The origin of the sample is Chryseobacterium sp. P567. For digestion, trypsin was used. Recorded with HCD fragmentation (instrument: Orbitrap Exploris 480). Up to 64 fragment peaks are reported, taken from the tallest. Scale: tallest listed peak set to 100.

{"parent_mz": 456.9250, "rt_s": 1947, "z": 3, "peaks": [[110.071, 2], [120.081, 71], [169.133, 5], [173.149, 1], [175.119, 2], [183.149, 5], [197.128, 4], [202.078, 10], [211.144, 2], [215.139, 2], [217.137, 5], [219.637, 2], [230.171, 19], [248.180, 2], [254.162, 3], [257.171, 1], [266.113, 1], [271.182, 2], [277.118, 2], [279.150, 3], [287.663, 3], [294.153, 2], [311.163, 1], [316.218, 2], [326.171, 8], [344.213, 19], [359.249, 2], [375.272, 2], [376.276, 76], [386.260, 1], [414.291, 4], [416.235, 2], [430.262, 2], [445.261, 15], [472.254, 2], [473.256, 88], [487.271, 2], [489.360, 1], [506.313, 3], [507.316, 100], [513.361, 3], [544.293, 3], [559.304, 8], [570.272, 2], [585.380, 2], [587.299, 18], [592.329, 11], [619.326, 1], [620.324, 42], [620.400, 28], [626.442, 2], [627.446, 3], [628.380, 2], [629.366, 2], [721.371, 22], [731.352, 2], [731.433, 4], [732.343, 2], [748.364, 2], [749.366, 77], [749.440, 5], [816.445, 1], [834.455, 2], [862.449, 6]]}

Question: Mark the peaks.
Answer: y1 +K(tmt) 376.28 | y2 +M 507.32 | y2^2 254.16 | y3 +I 620.40 | y4 +E 749.44 | b1 +(tmt)-N 344.21 | b2 +E 473.26 | b3 +F 620.32 | b4 +E 749.37 | b5 +I 862.45 | y1-NH3 359.25 | y4-H2O 731.43 | b4-H2O 731.35 | b4-NH3 732.34 | a1 316.22 | a2 445.26 | a3 592.33 | a4 721.37 | a5 834.46 | internal EF 277.12 | F immonium 120.08 | intact tag 230.17

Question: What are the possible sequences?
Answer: (tmt)-NEFEIMK(tmt) (prob. 98%)

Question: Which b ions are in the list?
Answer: b1, b2, b3, b4 and b5.

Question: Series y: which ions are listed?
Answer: y1, y2, y3 and y4.

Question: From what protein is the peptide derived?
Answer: D-2-hydroxyacid dehydrogenase (QX233_10805, A0AAJ1R7H9, Chryseobacterium gambrini), residues 229 to 235.